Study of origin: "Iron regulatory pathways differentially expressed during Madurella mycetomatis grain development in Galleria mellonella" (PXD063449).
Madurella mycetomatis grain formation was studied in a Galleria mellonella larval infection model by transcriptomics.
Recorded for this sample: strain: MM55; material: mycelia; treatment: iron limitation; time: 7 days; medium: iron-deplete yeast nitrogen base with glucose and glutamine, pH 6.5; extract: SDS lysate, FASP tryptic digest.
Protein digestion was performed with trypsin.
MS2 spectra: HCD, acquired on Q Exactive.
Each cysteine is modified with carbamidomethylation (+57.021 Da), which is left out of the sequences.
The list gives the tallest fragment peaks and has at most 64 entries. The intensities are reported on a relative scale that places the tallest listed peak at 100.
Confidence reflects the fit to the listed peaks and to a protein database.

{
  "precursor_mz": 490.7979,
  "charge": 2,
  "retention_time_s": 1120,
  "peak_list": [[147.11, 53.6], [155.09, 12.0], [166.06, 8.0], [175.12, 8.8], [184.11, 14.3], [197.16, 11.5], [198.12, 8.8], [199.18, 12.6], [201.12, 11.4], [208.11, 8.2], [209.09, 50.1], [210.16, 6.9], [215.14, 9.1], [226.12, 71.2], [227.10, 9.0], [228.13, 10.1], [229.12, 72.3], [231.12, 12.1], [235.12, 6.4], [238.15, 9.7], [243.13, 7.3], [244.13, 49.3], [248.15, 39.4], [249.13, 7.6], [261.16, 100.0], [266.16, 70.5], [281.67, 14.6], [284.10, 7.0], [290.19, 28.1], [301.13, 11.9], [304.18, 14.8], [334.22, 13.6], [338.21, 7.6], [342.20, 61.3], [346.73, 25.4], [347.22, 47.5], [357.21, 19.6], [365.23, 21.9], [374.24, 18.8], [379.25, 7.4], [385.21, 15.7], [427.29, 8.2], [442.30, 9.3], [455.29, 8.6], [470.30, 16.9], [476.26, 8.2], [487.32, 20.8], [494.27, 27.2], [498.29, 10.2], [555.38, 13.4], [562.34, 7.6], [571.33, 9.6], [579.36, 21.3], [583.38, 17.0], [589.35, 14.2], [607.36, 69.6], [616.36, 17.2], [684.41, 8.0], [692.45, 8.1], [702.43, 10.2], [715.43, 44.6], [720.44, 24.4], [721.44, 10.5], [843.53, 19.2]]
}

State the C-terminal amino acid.
Residue: lysine (K).

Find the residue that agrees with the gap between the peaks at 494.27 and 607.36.
Observed 113.09, residue mass 113.08, matched to leucine or isoleucine (L/I).

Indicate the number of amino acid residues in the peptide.
Its length is 8 residues.

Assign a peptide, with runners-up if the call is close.
* HKVELINK | 99%

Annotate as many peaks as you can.
261.16: y2
229.12: VE internal
266.16: b2
607.36: b5
342.20: VEL internal
147.11: y1
244.13: y2-NH3
347.22: b3-H2O
715.43: y6
248.15: b2-H2O
494.27: b4
720.44: b6
365.23: b3
579.36: a5
487.32: y4
357.21: y3-NH3
843.53: y7
374.24: y3
616.36: y5
470.30: y4-NH3
304.18: b5 2+
589.35: b5-H2O
201.12: VE-CO internal
702.43: b6-H2O
228.13: IN internal
215.14: EL-CO internal
455.29: VELI internal
476.26: b4-H2O
692.45: a6
249.13: b2-NH3
243.13: EL internal